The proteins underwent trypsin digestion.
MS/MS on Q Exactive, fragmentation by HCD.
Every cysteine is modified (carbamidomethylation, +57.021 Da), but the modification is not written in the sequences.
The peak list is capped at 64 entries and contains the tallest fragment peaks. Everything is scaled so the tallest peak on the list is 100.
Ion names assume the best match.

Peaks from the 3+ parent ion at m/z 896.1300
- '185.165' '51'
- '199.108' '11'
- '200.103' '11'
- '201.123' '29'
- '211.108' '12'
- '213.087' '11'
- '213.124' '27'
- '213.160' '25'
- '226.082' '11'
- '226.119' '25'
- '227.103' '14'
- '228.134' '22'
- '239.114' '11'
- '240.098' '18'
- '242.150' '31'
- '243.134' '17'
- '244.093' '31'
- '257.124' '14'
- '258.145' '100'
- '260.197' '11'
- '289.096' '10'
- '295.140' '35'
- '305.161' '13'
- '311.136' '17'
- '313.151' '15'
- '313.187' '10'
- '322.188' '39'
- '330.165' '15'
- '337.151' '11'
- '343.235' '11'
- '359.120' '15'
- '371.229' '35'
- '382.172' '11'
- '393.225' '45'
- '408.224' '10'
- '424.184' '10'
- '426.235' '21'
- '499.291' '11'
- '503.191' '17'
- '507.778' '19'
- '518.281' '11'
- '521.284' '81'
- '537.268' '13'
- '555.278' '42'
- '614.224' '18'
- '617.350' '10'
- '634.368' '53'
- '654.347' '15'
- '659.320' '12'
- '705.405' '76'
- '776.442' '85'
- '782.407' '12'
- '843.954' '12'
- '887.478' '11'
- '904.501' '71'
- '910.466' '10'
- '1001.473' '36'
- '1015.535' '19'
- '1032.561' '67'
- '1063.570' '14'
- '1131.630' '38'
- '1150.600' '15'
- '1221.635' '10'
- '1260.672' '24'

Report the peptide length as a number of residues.
25 amino acid residues.

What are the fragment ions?
int. VI-CO 185.165; int. EP-CO 199.108; int. QA 200.103; int. SL 201.123; int. VI 213.160; int. NE-H2O 226.082; int. PGA 226.119; int. EP 227.103; int. VQ 228.134; int. IQ 242.150; int. LE 243.134; int. NE 244.093; int. QQ 257.124; b3 258.145; int. QC 289.096; y2-NH3 305.161; int. PGAS 313.151; int. AIQ 313.187; y2 322.188; int. SLE 330.165; a4 343.235; b4 371.229; y3 393.225; int. PGASL 426.235; b5 499.291; int. CVNE 503.191; y4 521.284; int. PGASLE 555.278; y5 634.368; b6 659.320; y6 705.405; y7 776.442; y8-NH3 887.478; y8 904.501; b9 1001.473; y9-NH3 1015.535; y9 1032.561; y10 1131.630; y11 1260.672

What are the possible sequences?
SAVIQCVNEPGASLEVQQAAIQAFR (99%)

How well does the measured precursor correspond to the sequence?
The m/z should be 896.1254 in theory, so the error is +5.1 ppm.